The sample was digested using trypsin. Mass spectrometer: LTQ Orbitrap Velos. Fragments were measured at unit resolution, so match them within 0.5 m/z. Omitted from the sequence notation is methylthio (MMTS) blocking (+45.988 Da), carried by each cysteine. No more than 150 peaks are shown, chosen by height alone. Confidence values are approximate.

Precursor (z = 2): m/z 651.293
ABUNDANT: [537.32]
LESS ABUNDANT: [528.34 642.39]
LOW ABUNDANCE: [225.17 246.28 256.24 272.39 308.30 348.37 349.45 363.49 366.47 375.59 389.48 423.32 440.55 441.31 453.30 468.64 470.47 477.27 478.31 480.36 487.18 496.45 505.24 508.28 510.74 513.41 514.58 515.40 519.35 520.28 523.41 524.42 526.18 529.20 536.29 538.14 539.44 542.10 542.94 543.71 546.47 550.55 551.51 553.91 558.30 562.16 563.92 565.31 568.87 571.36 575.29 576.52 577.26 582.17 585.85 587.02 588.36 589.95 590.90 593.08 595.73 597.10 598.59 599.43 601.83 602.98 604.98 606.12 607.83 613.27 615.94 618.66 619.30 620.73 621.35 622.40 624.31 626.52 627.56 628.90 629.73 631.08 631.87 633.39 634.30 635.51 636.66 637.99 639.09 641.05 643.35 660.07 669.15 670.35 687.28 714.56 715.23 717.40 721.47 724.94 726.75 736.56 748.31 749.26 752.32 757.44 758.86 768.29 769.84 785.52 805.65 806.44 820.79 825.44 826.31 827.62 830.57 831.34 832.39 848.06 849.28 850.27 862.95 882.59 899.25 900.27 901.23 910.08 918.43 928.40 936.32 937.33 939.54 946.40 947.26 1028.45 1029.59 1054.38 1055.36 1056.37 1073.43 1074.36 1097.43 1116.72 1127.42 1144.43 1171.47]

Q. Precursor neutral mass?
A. From (m/z − 1.00728) × 2 we get 1300.571 Da.

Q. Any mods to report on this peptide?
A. None.

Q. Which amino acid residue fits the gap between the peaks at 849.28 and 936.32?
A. A gap of 87.04 fits serine (S), residue mass 87.03.

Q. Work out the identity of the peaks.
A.
mz,ion
633.39,y6
849.28,y8
936.32,y9
537.32,y10++
585.85,y11++
528.34,y10-H2O++
642.39,precursor-H2O++
634.30,y6 13C
850.27,y8 13C
937.33,y9 13C

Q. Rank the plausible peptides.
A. MPHSTDGVNGMR
Confidence: 0.99